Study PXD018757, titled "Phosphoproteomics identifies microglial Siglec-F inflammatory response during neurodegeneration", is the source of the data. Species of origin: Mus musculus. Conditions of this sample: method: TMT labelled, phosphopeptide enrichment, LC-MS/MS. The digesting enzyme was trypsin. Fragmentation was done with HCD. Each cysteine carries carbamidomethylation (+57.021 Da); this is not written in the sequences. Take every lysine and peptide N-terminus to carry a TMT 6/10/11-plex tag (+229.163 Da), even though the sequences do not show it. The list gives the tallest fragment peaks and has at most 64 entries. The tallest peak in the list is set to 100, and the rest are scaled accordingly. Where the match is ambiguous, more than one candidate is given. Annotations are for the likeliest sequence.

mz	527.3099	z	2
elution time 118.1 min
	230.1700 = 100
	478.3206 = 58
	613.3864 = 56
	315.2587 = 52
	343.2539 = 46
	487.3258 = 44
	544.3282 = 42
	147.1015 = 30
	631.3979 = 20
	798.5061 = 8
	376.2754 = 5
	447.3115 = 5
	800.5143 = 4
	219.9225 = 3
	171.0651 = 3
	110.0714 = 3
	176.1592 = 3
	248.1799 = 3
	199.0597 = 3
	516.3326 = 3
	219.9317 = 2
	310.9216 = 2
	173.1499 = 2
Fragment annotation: no ion series assigned
Suggested sequence: not identified